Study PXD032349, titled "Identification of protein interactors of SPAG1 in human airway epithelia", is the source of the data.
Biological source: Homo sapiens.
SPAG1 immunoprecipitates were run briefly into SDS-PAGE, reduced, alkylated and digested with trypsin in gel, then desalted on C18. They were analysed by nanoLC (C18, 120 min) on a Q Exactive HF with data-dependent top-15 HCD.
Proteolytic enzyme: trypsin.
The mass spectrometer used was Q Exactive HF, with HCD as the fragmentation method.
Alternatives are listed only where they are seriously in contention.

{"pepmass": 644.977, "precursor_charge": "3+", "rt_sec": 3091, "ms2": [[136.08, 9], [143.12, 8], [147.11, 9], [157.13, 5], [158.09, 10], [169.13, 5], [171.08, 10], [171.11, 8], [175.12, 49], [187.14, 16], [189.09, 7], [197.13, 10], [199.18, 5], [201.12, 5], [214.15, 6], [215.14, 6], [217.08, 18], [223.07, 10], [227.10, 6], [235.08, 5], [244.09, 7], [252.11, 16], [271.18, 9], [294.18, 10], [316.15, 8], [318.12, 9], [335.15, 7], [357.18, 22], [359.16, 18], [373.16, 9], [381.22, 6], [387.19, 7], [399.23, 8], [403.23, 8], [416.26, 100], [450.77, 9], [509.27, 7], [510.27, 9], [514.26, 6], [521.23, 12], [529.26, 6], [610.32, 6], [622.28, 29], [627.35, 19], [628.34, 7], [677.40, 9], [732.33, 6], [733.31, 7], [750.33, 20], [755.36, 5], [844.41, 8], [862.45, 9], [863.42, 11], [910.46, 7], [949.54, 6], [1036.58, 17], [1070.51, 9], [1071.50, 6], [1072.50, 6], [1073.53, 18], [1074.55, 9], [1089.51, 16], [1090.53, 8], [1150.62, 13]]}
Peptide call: TDVAVKDDPELQTWC[Carbamidomethyl]R
Certainty: very high
Molecular formula: C82H129N23O29S; Matched intensity: 35%; Backbone bonds with an ion: 10 of 15; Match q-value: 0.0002; From protein: Polyunsaturated fatty acid lipoxygenase ALOX15 (ALOX15, P16050); Location: 485-500; Measured neutral mass: 1931.909 Da; Order not shown by the fragments: T1-D2, V5-D8, P9-E10
Annotation:
175.12: y1
622.28: y4
750.33: y5
217.08: b2
359.16: int. KDD
1089.51: y8
521.23: y3
863.42: y6
158.09: y1-NH3
1070.51: b10
318.12: y2-NH3
844.41: b8
316.15: b3
335.15: y2
387.19: b4
733.31: y5-NH3
189.09: a2
732.33: y5-H2O
1072.50: y8-NH3
1071.50: y8-H2O